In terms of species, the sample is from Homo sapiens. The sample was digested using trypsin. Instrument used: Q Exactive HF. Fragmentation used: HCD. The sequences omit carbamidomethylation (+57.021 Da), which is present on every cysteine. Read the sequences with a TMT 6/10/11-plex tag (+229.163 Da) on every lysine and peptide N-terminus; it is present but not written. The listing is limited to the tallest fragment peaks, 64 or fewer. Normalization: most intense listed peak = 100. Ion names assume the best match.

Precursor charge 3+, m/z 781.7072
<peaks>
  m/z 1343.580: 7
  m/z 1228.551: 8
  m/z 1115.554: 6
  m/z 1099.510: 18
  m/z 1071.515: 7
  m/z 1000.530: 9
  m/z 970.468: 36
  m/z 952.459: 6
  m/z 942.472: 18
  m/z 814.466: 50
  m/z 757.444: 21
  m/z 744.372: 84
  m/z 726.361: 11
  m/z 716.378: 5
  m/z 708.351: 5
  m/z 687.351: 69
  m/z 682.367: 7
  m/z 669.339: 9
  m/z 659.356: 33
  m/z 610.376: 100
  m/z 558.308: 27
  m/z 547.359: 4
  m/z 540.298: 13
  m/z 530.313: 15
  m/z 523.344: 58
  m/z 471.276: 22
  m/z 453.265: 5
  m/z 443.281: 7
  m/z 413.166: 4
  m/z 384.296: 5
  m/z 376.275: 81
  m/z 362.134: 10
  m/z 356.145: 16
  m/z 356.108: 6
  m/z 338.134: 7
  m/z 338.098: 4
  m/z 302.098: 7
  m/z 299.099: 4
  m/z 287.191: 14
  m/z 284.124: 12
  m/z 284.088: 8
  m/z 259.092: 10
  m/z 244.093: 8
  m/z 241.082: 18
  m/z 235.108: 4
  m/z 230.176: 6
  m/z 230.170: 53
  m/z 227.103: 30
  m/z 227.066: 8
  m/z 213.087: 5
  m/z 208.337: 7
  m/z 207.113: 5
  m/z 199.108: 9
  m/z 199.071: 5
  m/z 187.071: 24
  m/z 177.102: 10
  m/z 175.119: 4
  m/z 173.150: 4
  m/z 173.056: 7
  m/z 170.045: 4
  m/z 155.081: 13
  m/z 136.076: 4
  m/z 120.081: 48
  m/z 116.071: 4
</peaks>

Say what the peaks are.
610.38 → y3
744.37 → b6
376.28 → y1
687.35 → b5
523.34 → y2
230.17 → tag ion
814.47 → y5
120.08 → imm F
970.47 → b8
659.36 → a5
227.10 → int(PE)
558.31 → b4
187.07 → int(EG)
471.28 → b3
757.44 → y4
1099.51 → b9
241.08 → int(EE-H2O)
942.47 → a8
356.15 → int(PEE)
530.31 → a4
287.19 → b1
155.08 → int(GP)
540.30 → b4-H2O
284.12 → int(EGP)
726.36 → b6-H2O
259.09 → int(EE)
669.34 → b5-H2O
1000.53 → y7
199.11 → int(PE-CO)
244.09 → int(GEG)
1228.55 → b10
284.09 → int(EDG-H2O)
302.10 → int(EDG)
173.06 → int(DG)
1343.58 → b11
1071.52 → a9
443.28 → a3
338.13 → int(PEE-H2O)
952.46 → b8-H2O
1115.55 → y8
453.27 → b3-H2O
207.11 → int(FS-CO)
716.38 → a6
413.17 → int(EGPE)
235.11 → int(FS)

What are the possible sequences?
GPSSEGPEEEDGEGFSFK
Chance of being right: 99%

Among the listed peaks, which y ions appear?
y1, y2, y3, y4, y5, y7 and y8.

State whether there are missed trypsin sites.
No.

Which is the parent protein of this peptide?
Matrix-remodeling-associated protein 7 (MXRA7, P84157), residues 125 to 142.